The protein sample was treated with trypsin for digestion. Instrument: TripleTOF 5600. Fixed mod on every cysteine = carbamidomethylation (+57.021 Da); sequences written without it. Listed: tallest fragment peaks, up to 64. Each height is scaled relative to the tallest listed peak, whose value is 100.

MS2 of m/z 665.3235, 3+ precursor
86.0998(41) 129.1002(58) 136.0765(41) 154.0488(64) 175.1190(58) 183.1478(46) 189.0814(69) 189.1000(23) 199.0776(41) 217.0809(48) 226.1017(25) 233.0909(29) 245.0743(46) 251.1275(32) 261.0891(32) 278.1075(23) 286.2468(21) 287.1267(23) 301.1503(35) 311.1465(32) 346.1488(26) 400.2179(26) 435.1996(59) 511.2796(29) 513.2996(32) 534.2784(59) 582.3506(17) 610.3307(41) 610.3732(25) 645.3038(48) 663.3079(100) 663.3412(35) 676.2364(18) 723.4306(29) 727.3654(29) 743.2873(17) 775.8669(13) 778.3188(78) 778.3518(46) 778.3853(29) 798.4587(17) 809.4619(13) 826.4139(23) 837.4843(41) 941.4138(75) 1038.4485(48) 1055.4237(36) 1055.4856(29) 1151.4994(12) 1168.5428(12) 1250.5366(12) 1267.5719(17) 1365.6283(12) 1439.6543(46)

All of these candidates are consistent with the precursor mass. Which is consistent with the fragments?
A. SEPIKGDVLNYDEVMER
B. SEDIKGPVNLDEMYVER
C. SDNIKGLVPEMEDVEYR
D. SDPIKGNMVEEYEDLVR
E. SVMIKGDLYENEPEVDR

A

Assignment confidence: 99%
Peaks accounted for: imm. Y at 136.0765 | y(1) at 175.1190 | b(2) at 217.0809 | int(KGD) at 301.1503 | int(KGDV) at 400.2179 | y(3) at 435.1996 | y(4) at 534.2784 | y(5)-H2O at 645.3038 | y(5) at 663.3079 | b(7) at 727.3654 | y(13)-NH3++ at 775.8669 | y(6) at 778.3518 | y(7) at 941.4138 | y(9)-NH3 at 1151.4994 | y(9) at 1168.5428 | y(12) at 1439.6543